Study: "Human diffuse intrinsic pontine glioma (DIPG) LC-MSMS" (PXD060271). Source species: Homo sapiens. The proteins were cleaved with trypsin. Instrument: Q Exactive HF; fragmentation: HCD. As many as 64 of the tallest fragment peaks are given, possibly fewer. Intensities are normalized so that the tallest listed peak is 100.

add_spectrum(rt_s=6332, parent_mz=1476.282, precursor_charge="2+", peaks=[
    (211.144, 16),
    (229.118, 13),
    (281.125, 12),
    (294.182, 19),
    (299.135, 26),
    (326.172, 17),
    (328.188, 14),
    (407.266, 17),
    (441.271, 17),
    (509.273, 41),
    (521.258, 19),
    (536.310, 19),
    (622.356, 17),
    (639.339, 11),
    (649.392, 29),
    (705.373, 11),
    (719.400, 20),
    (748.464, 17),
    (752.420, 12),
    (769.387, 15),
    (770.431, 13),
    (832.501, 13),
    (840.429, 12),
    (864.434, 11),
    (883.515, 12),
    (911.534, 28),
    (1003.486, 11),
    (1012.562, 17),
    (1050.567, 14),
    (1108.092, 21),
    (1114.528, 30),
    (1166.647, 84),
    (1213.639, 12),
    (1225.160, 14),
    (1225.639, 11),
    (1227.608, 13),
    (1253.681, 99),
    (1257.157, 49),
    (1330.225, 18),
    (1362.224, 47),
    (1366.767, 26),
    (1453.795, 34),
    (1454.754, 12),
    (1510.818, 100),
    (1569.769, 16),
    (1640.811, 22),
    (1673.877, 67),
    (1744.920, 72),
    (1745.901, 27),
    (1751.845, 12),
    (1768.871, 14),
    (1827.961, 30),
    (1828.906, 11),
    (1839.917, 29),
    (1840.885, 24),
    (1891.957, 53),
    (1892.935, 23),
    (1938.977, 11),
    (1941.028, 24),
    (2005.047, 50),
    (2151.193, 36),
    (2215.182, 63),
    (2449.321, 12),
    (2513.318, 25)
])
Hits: {"EVPLPSNPILM(ox)AYGSISPSAYVLEIFK": 0.99}
Share of listed intensity explained: 71%
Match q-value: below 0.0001
Source protein: WD repeat-containing protein 3 (WDR3, Q9UNX4)
Organism: Homo sapiens
Observed mass: 2950.549 Da
Stretches of unproven order: E1-V2, S6-N7, P8-I9, P18-A20, L23-E24, F26-K27
Fragment annotation: int. PL 211.14 | b2 229.12 | int. PSN-H2O 281.13 | y2 294.18 | int. PSN 299.14 | b3 326.17 | y3 407.27 | int. PLPSN 509.27 | b5 536.31 | int. PSNPIL 622.36 | y5 649.39 | y6 748.46 | y7 911.53 | y19-H2O(2+) 1050.57 | y20(2+) 1108.09 | y10 1166.65 | y23-CH4SO(2+) 1225.16 | y11 1253.68 | y23(2+) 1257.16 | y25-CH4SO(2+) 1330.23 | y25(2+) 1362.22 | y12 1366.77 | y13 1453.80 | y14 1510.82 | y15 1673.88 | y16 1744.92 | b17-NH3 1768.87 | y17-CH4SO 1827.96 | y17 1891.96 | y18 2005.05 | y20-CH4SO 2151.19 | y20 2215.18 | y23-CH4SO 2449.32 | y23 2513.32